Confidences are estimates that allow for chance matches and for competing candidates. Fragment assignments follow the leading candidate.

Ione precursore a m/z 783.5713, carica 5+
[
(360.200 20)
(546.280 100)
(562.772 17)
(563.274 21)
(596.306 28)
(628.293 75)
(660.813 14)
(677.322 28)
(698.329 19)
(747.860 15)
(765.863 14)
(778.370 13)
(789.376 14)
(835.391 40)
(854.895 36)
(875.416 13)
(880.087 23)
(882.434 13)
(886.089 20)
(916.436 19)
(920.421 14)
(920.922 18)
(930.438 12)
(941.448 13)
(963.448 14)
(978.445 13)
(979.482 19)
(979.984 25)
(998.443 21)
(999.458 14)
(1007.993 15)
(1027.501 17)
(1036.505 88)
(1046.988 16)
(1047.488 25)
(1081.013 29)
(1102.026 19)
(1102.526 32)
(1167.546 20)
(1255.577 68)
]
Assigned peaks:
y3+: 360.200
y4+: 546.280
y5+: 677.322
y6+: 778.370
y7+: 835.391
y8+: 963.448
y18++: 979.482
y19++: 1007.993
y20++: 1036.505
y21++: 1102.026
y22++: 1167.546
b7+: 596.306
b10+: 882.434
b13+: 1255.577
y14-H2O++: 765.863
y20-H2O++: 1027.501
y18++ 13C: 979.984
y21++ 13C: 1102.526
Candidate sequences: {"VSAPPGSSAQQNMPPQMMGGPIQASAEVAQQGTMWQGR as its M+3 isotope": 0.90}
Modifications: none
Elemental formula: C163H260N50O54S4
Calculated monoisotopic mass: 3909.8019 Da
Protein: AT-rich interactive domain-containing protein 1A (Arid1a, A2BH40)
Residues: 1465-1502
Protein's organism: Mus musculus
Neutral mass: 3912.820 Da (M+3 peak)

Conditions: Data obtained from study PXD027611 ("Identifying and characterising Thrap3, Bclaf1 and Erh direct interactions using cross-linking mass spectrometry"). The sample derives from Mus musculus. Sample details: strain: mouse embryonic stem cells; material: nuclear extract; treatment: DSSO cross-linking; extract: anti-ARID1A immunoprecipitation, high-pH reversed-phase fractionated. Enzyme: trypsin. Acquisition details: instrument Orbitrap Fusion Lumos, fragmentation CID.